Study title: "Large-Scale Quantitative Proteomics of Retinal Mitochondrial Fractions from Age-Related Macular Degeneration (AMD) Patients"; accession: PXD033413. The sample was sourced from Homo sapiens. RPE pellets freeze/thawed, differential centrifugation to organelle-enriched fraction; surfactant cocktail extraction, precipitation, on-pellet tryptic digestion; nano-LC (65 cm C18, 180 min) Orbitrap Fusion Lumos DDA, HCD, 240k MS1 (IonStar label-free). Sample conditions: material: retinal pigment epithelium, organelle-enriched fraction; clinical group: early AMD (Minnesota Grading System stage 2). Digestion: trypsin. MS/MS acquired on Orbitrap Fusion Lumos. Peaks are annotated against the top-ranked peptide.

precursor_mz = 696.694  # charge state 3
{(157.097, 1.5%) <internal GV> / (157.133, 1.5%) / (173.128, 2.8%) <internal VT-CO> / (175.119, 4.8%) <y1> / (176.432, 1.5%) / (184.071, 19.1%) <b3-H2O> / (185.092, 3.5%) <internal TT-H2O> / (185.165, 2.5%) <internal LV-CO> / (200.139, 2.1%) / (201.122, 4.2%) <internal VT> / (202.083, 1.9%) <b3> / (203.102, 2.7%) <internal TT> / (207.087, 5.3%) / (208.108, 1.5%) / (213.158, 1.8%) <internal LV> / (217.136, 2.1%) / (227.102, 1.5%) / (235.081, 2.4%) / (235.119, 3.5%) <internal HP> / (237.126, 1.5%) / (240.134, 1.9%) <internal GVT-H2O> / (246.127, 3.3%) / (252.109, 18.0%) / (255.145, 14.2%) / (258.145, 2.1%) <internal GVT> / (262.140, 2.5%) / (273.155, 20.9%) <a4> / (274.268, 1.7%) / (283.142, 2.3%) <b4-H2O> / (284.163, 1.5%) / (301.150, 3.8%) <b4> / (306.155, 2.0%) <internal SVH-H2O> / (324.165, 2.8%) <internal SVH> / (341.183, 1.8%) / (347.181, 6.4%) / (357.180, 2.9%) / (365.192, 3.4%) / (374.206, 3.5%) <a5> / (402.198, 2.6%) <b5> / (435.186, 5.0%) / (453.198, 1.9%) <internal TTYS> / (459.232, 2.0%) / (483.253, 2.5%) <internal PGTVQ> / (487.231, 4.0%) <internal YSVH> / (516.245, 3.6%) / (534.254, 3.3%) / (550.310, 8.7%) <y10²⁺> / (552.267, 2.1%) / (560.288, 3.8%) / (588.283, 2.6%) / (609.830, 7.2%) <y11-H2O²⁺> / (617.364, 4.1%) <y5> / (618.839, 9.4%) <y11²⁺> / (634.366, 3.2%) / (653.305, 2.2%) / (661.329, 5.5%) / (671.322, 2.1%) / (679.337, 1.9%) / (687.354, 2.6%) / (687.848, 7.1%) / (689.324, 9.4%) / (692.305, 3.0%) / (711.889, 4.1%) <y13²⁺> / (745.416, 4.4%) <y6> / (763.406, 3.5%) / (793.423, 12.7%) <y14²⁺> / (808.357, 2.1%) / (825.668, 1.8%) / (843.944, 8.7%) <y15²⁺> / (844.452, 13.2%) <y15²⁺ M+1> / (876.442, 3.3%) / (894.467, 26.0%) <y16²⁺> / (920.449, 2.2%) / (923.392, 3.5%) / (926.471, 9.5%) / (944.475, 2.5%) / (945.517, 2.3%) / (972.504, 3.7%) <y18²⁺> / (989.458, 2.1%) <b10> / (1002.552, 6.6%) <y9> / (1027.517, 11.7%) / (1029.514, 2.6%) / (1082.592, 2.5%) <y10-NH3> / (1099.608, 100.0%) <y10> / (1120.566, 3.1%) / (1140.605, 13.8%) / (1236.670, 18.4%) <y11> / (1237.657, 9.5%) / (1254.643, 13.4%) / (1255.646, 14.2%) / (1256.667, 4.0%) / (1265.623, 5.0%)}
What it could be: {"GSGVTTYSVHPGTVQSE[Methyl]LVR": "fairly high"}
Modifications: methylation on E17 | Elemental formula: C90H146N26O31 | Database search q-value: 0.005 | From protein: Retinol dehydrogenase 11 (RDH11, Q8TC12) | Position in protein: 222-241 | Taxon: Homo sapiens | Neutral mass: 2087.060 Da | Order not shown by the fragments: G1-S2, S8-V9, G12-V14, S16-V19